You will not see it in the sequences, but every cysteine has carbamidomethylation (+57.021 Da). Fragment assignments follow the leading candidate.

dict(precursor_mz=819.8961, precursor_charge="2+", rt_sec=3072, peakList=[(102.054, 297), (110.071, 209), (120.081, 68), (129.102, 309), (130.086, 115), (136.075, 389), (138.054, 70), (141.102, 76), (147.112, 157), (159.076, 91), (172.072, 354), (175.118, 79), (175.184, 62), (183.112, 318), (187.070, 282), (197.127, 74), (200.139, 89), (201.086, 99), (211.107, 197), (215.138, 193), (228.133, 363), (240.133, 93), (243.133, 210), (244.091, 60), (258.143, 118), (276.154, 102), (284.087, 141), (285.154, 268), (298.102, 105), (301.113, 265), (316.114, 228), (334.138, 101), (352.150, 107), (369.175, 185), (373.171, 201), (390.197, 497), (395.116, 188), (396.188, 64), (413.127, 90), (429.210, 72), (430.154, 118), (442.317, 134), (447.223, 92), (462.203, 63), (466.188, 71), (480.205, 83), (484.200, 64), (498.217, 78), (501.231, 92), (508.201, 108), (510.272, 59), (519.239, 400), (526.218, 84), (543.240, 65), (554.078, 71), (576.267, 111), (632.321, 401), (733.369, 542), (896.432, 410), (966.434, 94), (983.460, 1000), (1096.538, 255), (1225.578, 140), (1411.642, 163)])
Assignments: 147.112: y1 | 276.154: y2 | 390.197: y3 | 519.239: y4 | 632.321: y5 | 733.369: y6 | 896.432: y7 | 983.460: y8 | 1096.538: y9 | 1225.578: y10 | 1411.642: y12 | 228.133: b2 | 285.154: b3 | 543.240: b5 | 129.102: y1-H2O | 130.086: y1-NH3 | 258.143: y2-H2O | 373.171: y3-NH3 | 501.231: y4-H2O | 966.434: y8-NH3 | 211.107: b2-NH3 | 396.188: b4-H2O | 526.218: b5-NH3 | 200.139: a2 | 159.076: int(GE-CO) | 172.072: int(NG) | 187.070: int(GE) | 197.127: int(TL-H2O) | 215.138: int(TL) | 243.133: int(EL) | 244.091: int(EN) | 298.102: int(GEE-H2O) | 301.113: int(NGE) | 316.114: int(GEE) | 334.138: int(SYT-H2O) | 352.150: int(SYT) | 430.154: int(NGEE) | 102.054: Imm-E | 136.075: Imm-Y
Candidate peptides:
* INGEELSYTLENEK, probability 0.99
Elemental formula: C70H111N17O28
Precursor error: -0.5 ppm
Backbone bonds with an ion: 12 of 13
Measured neutral mass: 1637.778 Da
Residues whose order the peaks leave open: I1-N2

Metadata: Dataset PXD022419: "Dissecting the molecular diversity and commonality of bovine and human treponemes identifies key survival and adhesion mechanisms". The digesting enzyme was trypsin. The measurements were made on Q Exactive.